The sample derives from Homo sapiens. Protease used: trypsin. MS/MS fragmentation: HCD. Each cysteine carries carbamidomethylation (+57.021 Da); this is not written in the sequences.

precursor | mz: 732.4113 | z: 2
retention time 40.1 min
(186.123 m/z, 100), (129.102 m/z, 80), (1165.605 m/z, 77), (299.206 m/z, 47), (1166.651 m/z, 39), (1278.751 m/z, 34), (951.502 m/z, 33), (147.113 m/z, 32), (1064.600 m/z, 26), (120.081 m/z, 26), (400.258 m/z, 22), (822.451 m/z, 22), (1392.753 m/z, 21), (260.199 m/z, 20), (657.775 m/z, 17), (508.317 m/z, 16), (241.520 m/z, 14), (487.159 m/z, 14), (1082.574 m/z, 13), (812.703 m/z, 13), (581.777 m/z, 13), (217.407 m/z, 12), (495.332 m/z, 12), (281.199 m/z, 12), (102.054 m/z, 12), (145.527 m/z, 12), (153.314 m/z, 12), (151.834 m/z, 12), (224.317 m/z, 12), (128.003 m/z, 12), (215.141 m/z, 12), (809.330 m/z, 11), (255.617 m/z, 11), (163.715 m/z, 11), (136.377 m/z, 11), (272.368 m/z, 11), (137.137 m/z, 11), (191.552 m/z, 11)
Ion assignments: 186.123 [b2], 129.102 [y1-H2O], 1165.605 [y10], 299.206 [b3], 147.113 [y1], 120.081 [imm. F], 400.258 [b4], 822.451 [y7], 260.199 [y2], 508.317 [y4], 495.332 [b5-H2O], 281.199 [b3-H2O], 102.054 [imm. E], 215.141 [LT internal]
Possible identities:
1) GKLTLEDQATFIK: 99%
Modifications: none
Formula: C66H110N16O21
Precursor error: +3.3 ppm
Observed mass: 1462.808 Da